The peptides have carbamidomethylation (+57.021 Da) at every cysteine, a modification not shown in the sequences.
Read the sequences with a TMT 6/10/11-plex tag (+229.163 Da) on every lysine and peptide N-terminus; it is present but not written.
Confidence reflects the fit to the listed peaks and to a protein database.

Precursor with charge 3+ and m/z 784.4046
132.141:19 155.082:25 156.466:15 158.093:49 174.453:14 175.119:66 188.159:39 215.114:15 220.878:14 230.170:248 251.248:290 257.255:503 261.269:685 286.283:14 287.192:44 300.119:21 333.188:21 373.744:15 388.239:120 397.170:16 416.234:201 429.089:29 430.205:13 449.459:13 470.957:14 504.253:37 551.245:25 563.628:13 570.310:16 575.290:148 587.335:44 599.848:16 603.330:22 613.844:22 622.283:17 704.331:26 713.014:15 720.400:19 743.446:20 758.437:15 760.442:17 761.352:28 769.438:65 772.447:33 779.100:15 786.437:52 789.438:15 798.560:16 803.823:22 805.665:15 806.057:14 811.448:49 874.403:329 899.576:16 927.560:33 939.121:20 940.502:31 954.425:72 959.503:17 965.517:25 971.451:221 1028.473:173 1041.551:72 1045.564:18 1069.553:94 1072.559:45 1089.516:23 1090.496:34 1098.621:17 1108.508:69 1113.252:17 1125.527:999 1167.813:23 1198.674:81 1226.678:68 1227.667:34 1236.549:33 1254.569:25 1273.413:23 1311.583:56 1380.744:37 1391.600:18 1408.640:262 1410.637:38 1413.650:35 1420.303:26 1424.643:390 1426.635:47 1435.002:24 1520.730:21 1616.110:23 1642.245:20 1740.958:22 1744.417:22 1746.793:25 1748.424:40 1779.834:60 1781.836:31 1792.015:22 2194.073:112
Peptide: GEPGKP(+15.99)GEPGPP(+15.99)GEAGNTGR, probable
Theoretical neutral mass: 2350.1919 Da
Backbone bonds with an ion: 16 of 19
Protein: Collagen, type II, alpha (MGAL_10B034337, A0A8B6FD83)
Residues: 645-664
Stretches of unproven order: P3-G4, G16-N17, T18-G19
Peaks accounted for: y1 175.119 | y3 333.188 | y5 504.253 | y6 575.290 | y7 704.331 | y8 761.352 | y9 874.403 | y10 971.451 | y11 1028.473 | y12 1125.527 | y13 1254.569 | y14 1311.583 | y15 1424.643 | b1 287.192 | b2 416.234 | b4 570.310 | b5 927.560 | b8 1226.678 | b8 2+ 613.844 | b10 1380.744 | y1-NH3 158.093 | y2-NH3 215.114 | y4-NH3 430.205 | y10-NH3 954.425 | y12-NH3 1108.508 | y13-H2O 1236.549 | a2 388.239 | a5 899.576 | a8 1198.674 | int(PG) 155.082 | int(P(+15.99)GE) 300.119 | int(P(+15.99)GEP) 397.170 | int(P(+15.99)GEPGP) 551.245 | int(PGKP(+15.99)GE) 811.448 | whole tag 230.170

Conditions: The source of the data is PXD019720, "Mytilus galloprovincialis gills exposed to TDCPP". Taxonomy: Mytilus galloprovincialis. Experimental condition: run type: fraction series; material: gills; mixed conditions: control, solvent control (acetone) and TDCPP 10 µg/L at 7 and 28 days; extract: high pH reversed-phase peptide fraction; fraction: fraction 2. The digesting enzyme was trypsin. What were the spectra measured on? LTQ Orbitrap Elite.